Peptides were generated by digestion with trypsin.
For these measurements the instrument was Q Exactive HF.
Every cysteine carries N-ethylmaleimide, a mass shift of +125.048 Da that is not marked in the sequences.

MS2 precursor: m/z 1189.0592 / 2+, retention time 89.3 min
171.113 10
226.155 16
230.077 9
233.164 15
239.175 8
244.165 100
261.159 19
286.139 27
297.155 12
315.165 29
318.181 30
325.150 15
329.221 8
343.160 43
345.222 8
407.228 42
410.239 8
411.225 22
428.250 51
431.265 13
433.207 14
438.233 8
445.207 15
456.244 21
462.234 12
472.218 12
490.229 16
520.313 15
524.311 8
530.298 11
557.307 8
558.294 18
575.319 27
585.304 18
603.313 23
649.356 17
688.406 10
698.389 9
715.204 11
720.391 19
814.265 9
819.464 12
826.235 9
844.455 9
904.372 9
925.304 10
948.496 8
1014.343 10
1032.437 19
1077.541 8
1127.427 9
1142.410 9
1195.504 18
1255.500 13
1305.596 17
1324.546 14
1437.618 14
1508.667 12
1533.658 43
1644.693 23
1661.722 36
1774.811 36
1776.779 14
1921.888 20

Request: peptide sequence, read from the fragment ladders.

In neutral form, the 2+ precursor at m/z 1189.0592 has a mass of 2376.104 Da.

y ions, from the C-terminus, starting at water plus a proton (19.018):
y2 244.165: +225.147 = a gap that could be K + P
y3 407.228: +163.063 = Y
y4 520.313: +113.085 = L/I
y5 649.356: +129.043 = E
y6 720.391: +71.035 = A
y7 819.464: +99.073 = V
y8 948.496: +129.032 = E
y9 1077.541: +129.045 = E
y10 1305.596: +228.055 = C(+125.05)
y11 1533.658: +228.062 = C(+125.05)
y12 1661.722: +128.064 = Q
y13 1774.811: +113.089 = L/I
Difference between MH+ and the last y ion: 602.30 = a gap (residues unknown)

b ladder (N-terminus first), start = proton (1.007):
b2 171.113: +170.106 = a gap that could be A + V, or G + L/I
b3 286.139: +115.026 = D
b4 343.160: +57.021 = G
b5 456.244: +113.084 = L/I
b6 603.313: +147.069 = F
b8 844.455: +241.142 = a gap that could be L/I + Q

These singly charged ions give only part of the sequence: [170.106 Da]DGLFLQCCEEVAELY[225.147 Da]. I and L are not distinguished.

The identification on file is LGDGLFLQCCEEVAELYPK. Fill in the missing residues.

- LG: calculated 170.106, observed 170.106
- PK: calculated 225.148, observed 225.147
Whole peptide: calculated 2376.102 Da, measured 2376.104.

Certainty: very strong
Ion assignments: [(244.165, "y2"), (407.228, "y3"), (520.313, "y4"), (649.356, "y5"), (720.391, "y6"), (819.464, "y7"), (948.496, "y8"), (1077.541, "y9"), (1305.596, "y10"), (1533.658, "y11"), (1661.722, "y12"), (1774.811, "y13"), (171.113, "b2"), (286.139, "b3"), (343.160, "b4"), (456.244, "b5"), (603.313, "b6"), (844.455, "b8"), (226.155, "y2-H2O"), (1644.693, "y12-NH3"), (325.150, "b4-H2O"), (438.233, "b5-H2O"), (585.304, "b6-H2O"), (698.389, "b7-H2O"), (315.165, "a4"), (428.250, "a5"), (575.319, "a6"), (230.077, "GDG internal"), (233.164, "LF-CO internal"), (261.159, "LF internal"), (318.181, "GLF internal"), (431.265, "GLFL internal"), (433.207, "DGLF internal"), (715.204, "CCEE internal")]